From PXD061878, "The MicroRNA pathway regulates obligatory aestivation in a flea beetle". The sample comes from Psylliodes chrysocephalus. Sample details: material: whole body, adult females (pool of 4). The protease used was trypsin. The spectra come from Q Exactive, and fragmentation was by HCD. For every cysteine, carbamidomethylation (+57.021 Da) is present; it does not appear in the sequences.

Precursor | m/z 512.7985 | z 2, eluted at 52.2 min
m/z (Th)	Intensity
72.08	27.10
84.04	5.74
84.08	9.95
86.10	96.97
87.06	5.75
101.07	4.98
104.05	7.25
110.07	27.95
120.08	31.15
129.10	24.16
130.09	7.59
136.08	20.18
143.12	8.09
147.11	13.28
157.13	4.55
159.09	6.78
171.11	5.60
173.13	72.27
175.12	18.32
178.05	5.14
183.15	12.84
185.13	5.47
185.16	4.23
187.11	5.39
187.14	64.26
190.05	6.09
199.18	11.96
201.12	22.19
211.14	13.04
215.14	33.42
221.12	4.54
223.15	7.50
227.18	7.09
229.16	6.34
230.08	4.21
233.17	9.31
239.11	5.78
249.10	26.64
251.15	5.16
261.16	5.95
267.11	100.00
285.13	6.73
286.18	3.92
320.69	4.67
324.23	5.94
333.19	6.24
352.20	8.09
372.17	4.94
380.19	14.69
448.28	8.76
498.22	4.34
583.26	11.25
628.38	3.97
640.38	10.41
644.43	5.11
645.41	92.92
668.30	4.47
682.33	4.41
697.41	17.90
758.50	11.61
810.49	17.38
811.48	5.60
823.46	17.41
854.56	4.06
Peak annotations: 175.12 y1 | 645.41 y5 | 758.50 y6 | 448.28 y7^2+ | 267.11 b2 | 380.19 b3 | 628.38 y5-NH3 | 249.10 b2-H2O | 239.11 a2 | 352.20 a3 | 183.15 int. IP-CO | 199.18 int. II-CO | 211.14 int. IP | 223.15 int. HI-CO | 227.18 int. II | 233.17 int. IF-CO | 251.15 int. HI | 261.16 int. IF | 324.23 int. IPI | 86.10 Imm-L/I | 110.07 Imm-H | 120.08 Imm-F
Assignment: [Acetyl]-SHIPIIFR
Est. probability: 0.85
Other candidates: something unlisted (confidence 0.15)
Molecular formula: C49H77N13O11; Precursor mass error: -4.0 ppm; Share of listed intensity explained: 51%; Bonds covered: 4 of 7; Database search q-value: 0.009; Protein: SHSP domain-containing protein (PSYICH_LOCUS3275, A0A9P0CI71); Protein positions: 2-9; Taxon: Psylliodes chrysocephalus